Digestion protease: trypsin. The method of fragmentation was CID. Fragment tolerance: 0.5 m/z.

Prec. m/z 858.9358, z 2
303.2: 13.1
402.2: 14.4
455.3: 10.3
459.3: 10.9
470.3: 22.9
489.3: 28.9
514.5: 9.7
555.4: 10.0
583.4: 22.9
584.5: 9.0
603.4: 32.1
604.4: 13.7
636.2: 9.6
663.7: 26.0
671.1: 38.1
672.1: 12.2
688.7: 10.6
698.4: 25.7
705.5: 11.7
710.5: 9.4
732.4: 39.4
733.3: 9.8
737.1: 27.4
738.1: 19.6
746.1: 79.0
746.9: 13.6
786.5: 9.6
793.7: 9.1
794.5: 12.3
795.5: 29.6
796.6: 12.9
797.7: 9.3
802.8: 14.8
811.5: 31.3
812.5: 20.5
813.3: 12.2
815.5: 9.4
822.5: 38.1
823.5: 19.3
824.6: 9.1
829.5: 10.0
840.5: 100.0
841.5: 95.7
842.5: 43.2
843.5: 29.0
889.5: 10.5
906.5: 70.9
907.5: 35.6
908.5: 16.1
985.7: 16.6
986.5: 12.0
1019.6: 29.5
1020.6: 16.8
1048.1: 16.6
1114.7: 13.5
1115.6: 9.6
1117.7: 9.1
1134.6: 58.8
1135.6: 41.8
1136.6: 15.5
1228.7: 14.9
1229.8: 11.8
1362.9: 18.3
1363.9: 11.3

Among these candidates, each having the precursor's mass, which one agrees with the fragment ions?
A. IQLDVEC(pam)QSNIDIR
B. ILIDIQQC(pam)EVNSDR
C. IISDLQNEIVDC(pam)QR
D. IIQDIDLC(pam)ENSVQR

D fits best. Matched ions (b and y): 6 for A, 4 for B, 3 for C and 18 for D.

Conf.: 90%
Annotation: 303.2 y2; 402.2 y3; 470.3 b4; 489.3 y4; 555.4 a5; 583.4 b5; 584.5 b5 isotope; 603.4 y5; 604.4 y5 isotope; 698.4 b6; 732.4 y6; 733.3 y6 isotope; 746.1 y12(2+); 794.5 b7-NH3; 811.5 b7; 812.5 b7 isotope; 906.5 y7; 907.5 y7 isotope; 985.7 b8; 986.5 b8 isotope; 1019.6 y8; 1020.6 y8 isotope; 1114.7 b9; 1115.6 b9 isotope; 1134.6 y9; 1135.6 y9 isotope; 1228.7 b10; 1229.8 b10 isotope